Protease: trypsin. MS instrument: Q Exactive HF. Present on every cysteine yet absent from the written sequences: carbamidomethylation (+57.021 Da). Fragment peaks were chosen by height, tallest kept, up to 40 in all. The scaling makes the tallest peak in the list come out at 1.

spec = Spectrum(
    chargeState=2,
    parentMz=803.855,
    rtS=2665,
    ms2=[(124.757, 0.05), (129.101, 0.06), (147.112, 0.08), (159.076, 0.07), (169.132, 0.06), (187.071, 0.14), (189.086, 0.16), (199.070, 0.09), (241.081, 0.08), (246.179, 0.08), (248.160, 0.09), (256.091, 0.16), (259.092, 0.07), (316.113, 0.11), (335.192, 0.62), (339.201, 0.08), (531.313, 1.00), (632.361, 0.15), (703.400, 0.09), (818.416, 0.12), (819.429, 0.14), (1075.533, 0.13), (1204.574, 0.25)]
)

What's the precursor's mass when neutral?
1605.695 Da = 2 × (m/z − 1.00728).

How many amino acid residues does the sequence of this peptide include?
It contains 15 residues.

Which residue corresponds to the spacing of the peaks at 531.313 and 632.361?
It works out to 101.048, which fits threonine (T) (residue mass 101.048).

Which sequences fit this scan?
* DTGEEEQDATPVSTK (0.99)

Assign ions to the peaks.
[(531.31, "y5"), (335.19, "y3"), (1204.57, "y11"), (189.09, "a2"), (256.09, "b3-H2O"), (632.36, "y6"), (187.07, "int(GE)"), (1075.53, "y10"), (818.42, "y8"), (316.11, "int(GEE)"), (703.40, "y7"), (199.07, "b2-H2O"), (248.16, "y2"), (147.11, "y1"), (241.08, "int(EE-H2O)"), (259.09, "int(EE)"), (159.08, "int(TG)"), (129.10, "y1-H2O")]

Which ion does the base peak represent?
Assignment for m/z 531.313: y5, i.e. the last 5 residues (PVSTK), charge 1+.

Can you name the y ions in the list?
y1, y2, y3, y5, y6, y7, y8, y10 and y11.

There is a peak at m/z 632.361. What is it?
Identity of m/z 632.361: y6 - the last 6 residues (TPVSTK), charge 1+.

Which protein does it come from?
Transmembrane protein (LOC100782152, A0A0R0IPF0), residues 82 to 96.